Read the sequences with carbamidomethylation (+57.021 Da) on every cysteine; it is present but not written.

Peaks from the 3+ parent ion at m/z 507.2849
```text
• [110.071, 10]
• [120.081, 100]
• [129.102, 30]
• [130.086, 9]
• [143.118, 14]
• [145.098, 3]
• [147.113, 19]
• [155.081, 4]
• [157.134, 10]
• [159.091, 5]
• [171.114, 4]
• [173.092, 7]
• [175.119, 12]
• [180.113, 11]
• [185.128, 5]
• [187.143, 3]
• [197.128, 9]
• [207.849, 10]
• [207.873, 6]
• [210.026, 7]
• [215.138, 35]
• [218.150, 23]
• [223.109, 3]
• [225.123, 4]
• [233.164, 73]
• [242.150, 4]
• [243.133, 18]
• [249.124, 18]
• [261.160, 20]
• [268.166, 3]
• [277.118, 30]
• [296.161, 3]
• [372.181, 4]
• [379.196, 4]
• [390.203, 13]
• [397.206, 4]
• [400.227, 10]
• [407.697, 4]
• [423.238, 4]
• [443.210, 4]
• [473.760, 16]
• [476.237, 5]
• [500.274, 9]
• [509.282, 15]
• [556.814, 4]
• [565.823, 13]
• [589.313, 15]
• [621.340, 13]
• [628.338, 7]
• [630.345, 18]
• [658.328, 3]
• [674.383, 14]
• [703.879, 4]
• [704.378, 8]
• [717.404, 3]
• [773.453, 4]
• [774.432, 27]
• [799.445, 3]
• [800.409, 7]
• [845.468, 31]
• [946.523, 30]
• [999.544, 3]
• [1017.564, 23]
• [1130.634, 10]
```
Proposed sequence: LFELATAGKLEEAK, probability 99%
Modified residues: none
Molecular formula: C69H114N16O22
Monoisotopic mass: 1518.8294 Da
Precursor mass error: +2.3 ppm
Cleavages seen: 12 of 13
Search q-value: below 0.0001
Protein: Dihydrodipicolinate synthetase (RAM_16450, A0A9R0NW70)
Residues: 225-238
Protein's organism: Amycolatopsis mediterranei
Neutral mass: 1518.833 Da
Residues the ladder does not order: none
Annotated peaks:
y1	147.11
y2	218.15
y4	476.24
y5	589.31
y6	717.40
y7	774.43
y8	845.47
y8 2+	423.24
y9	946.52
y9 2+	473.76
y10	1017.56
y10 2+	509.28
y11	1130.63
y11 2+	565.82
y12 2+	630.35
y13 2+	703.88
b2	261.16
b3	390.20
y1-H2O	129.10
y1-NH3	130.09
y10-H2O	999.54
y10-H2O 2+	500.27
y11-H2O 2+	556.81
y12-H2O 2+	621.34
a2	233.16
internal AT-CO	145.10
internal AT-H2O	155.08
internal LA-CO	157.13
internal AT	173.09
internal LA	185.13
internal EL-CO	215.14
internal EL-H2O	225.12
internal EL	243.13
internal FE-CO	249.12
internal FE	277.12
internal LEEA	443.21
immonium F	120.08

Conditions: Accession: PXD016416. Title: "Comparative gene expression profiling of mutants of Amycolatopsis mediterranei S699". The sample was obtained from Amycolatopsis mediterranei S699. Experimental condition: material: cells. Protease for the digest: trypsin. Acquisition was done on Q Exactive.